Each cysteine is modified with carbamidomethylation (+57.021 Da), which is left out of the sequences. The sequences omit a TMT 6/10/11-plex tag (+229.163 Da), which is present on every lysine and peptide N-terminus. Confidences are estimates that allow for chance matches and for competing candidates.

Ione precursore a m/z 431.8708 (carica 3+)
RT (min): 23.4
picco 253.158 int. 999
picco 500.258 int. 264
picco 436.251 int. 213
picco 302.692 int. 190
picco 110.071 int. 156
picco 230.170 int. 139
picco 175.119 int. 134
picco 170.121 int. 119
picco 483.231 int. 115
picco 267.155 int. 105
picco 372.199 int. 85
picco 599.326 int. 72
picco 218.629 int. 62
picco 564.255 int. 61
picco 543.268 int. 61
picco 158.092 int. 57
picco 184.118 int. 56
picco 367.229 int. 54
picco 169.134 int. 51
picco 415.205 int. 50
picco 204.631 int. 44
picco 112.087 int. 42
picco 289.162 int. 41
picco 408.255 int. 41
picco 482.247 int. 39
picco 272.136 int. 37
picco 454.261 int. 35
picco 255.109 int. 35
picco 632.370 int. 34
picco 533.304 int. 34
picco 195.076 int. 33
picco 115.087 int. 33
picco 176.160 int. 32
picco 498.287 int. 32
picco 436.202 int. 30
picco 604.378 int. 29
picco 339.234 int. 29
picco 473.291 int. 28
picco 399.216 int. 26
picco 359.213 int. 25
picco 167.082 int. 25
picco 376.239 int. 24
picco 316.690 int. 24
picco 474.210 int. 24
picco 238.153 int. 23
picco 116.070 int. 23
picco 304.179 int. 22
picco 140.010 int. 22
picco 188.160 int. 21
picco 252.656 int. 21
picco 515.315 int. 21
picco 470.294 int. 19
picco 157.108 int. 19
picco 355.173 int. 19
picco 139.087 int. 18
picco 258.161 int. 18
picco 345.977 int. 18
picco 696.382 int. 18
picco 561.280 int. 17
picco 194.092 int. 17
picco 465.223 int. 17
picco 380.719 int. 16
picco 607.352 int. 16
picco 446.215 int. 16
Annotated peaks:
500.258  y4-CH4SO
436.251  b2-H3PO4
110.071  imm. H
230.170  cleaved tag
175.119  y1
267.155  b3-H3PO4²⁺
372.199  y3-CH4SO
599.326  y5-CH4SO
218.629  b2-H3PO4²⁺
564.255  y4
158.092  y1-NH3
184.118  b1²⁺
367.229  b1
415.205  y7-H3PO4²⁺
112.087  imm. R-NH3
289.162  y2
272.136  y2-NH3
632.370  b4-H3PO4
533.304  b3-H3PO4
436.202  y3
339.234  a1
399.216  parent-H3PO4³⁺
316.690  b4-H3PO4²⁺
157.108  y1-H2O
696.382  y6-CH4SO
380.719  b5-H3PO4²⁺
First choice: HS(ph)PVQM(ox)NR (99%)
Mods: phosphorylation on S2 and oxidation on M6; Elemental formula: C47[13C]4H86N16[15N]O18PS; Theoretical neutral mass: 1292.5900 Da; Mass error: +0.5 ppm; Cleavages seen: 5 of 7; Order not shown by the fragments: S2-V4

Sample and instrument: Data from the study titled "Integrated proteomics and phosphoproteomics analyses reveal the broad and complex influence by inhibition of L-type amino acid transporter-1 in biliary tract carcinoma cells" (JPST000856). The sample originates from Homo sapiens. Proteolysis: trypsin. The experiment used Q Exactive as its mass spectrometer.